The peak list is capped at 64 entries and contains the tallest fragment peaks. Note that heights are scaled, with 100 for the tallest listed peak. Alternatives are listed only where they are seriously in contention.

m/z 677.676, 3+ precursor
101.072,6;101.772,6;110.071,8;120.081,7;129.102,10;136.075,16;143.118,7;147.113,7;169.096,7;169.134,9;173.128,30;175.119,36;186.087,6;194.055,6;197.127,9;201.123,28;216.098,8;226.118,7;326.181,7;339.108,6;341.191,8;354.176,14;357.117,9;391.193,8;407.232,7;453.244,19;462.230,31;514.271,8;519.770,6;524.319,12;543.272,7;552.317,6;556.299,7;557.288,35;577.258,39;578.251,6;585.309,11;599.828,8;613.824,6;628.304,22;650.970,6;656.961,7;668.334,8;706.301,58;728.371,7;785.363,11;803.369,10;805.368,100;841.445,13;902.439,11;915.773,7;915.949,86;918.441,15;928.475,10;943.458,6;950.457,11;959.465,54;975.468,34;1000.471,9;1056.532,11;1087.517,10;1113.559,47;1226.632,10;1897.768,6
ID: LSGGSRPSVSQGIVEDASER, very strong
Monoisotopic mass: 2030.0029 Da; Matched intensity: 67%; Bonds covered: 12 of 19; Residues whose order the peaks leave open: G3-V9, S18-E19
Peaks accounted for:
101.072,6 imm(Q);101.772,6 n/a;110.071,8 n/a;120.081,7 n/a;129.102,10 n/a;136.075,16 n/a;143.118,7 n/a;147.113,7 n/a;169.096,7 n/a;169.134,9 n/a;173.128,30 a2;175.119,36 y1;186.087,6 internal-QG;194.055,6 n/a;197.127,9 n/a;201.123,28 b2;216.098,8 internal-SQ;226.118,7 n/a;326.181,7 n/a;339.108,6 n/a;341.191,8 internal-SRP;354.176,14 n/a;357.117,9 n/a;391.193,8 y3;407.232,7 n/a;453.244,19 n/a;462.230,31 y4;514.271,8 n/a;519.770,6 b11-H2O^2+;524.319,12 n/a;543.272,7 y10-H2O^2+;552.317,6 n/a;556.299,7 n/a;557.288,35 b12^2+;577.258,39 y5;578.251,6 n/a;585.309,11 n/a;599.828,8 n/a;613.824,6 b13^2+;628.304,22 n/a;650.970,6 n/a;656.961,7 n/a;668.334,8 n/a;706.301,58 y6;728.371,7 n/a;785.363,11 n/a;803.369,10 n/a;805.368,100 y7;841.445,13 b9;902.439,11 n/a;915.773,7 n/a;915.949,86 y18^2+;918.441,15 y8;928.475,10 b10;943.458,6 n/a;950.457,11 y19-H2O^2+;959.465,54 y19^2+;975.468,34 y9;1000.471,9 n/a;1056.532,11 b11;1087.517,10 n/a;1113.559,47 b12;1226.632,10 b13;1897.768,6 n/a

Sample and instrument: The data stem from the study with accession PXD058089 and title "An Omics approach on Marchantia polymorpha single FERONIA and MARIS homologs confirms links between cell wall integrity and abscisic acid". organism=Marchantia polymorpha. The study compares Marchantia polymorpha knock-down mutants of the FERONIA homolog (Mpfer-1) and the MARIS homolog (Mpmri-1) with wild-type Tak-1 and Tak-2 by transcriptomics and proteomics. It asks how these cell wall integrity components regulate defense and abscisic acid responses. The sample: run type: fraction series; material: thallus with rhizoids; pooled conditions: Tak-1, Tak-2, Mpfer-1, Mpmri-1; extract: strong cation exchange fractionation; fraction: SCX fraction 8. Proteins were subjected to digestion with trypsin. MS2 spectra: HCD, acquired on Q Exactive Plus.